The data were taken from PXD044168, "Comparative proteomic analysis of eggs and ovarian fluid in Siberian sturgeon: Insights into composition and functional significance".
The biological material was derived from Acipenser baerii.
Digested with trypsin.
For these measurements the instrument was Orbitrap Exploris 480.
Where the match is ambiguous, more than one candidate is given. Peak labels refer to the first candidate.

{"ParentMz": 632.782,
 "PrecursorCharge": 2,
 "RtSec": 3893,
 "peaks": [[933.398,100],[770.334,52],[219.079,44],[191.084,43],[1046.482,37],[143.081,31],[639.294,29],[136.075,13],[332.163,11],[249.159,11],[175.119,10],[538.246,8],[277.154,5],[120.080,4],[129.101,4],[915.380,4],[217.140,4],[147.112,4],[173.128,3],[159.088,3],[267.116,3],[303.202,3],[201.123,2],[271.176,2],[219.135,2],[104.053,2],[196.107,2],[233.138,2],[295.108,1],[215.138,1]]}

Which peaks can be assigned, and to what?
- 175.119: y(1)
- 538.246: y(4)
- 639.294: y(5)
- 770.334: y(6)
- 933.398: y(7)
- 1046.482: y(8)
- 219.079: b(2)
- 332.163: b(3)
- 271.176: y(2)-NH3
- 915.380: y(7)-H2O
- 191.084: a(2)
- 215.138: int(TL)
- 249.159: int(IY-CO)
- 267.116: int(YM-CO)
- 277.154: int(IY)
- 295.108: int(YM)
- 104.053: M immonium
- 136.075: Y immonium

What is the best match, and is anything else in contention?
SMIYMTC(+45.99)TLR
Estimated confidence: very high, 99%

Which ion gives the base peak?
m/z 933.398: y(7), the last 7 residues (YMTCTLR), charge 1+.

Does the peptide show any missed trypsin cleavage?
No, none.

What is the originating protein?
Zona pellucida sperm-binding protein 3 (EOD39_14021, A0A444UHD7, Acipenser ruthenus), residues 249 to 258 (shared; other genes: 1).

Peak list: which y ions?
y1, y4, y5, y6, y7 and y8.